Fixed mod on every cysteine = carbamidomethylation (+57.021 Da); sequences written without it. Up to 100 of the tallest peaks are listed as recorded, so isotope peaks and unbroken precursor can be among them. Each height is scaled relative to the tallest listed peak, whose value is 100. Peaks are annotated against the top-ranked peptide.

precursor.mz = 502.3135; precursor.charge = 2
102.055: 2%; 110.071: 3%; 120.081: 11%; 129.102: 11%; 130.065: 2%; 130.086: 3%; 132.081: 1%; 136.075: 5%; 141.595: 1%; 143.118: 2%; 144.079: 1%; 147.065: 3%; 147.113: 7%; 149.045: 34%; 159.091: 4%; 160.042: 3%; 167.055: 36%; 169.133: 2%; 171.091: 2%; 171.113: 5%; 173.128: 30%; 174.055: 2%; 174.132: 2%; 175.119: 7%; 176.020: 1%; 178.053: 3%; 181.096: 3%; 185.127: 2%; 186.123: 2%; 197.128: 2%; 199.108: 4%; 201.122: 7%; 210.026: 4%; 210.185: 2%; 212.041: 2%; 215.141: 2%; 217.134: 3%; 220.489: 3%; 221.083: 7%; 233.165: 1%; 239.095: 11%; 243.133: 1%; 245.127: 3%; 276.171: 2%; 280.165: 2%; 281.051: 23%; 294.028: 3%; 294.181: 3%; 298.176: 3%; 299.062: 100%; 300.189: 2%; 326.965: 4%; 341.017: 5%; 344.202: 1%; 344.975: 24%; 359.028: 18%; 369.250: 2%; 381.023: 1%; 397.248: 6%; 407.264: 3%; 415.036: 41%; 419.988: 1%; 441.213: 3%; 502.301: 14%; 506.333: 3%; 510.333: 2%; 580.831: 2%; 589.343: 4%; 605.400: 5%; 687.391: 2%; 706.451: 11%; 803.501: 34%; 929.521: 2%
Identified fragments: y1 (147.113), y2 (294.181), y3 (407.264), y4 (506.333), y5 (605.400), y6 (706.451), y7 (803.501), b2 (201.122), b3 (298.176), y1-H2O (129.102), y1-NH3 (130.086), y2-H2O (276.171), b3-H2O (280.165), a2 (173.128), internal TVV (300.189), immonium F (120.081), a2+i (174.132)
Suggested sequence: SLPTVVLFK
Conf.: 0.99
Modified residues: none
Elemental formula: C49H82N10O12
Theoretical neutral mass: 1002.6114 Da
Error: +1.1 ppm
Share of listed intensity explained: 24%
Cleavages seen: 7 of 8
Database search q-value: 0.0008
Precursor neutral mass: 1002.612 Da
Order not fixed by the main ion series: S1-L2

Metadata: Protease for the digest: trypsin. These are deconvoluted peaks, so an ion of higher charge, the precursor included, can appear at its 1+ m/z.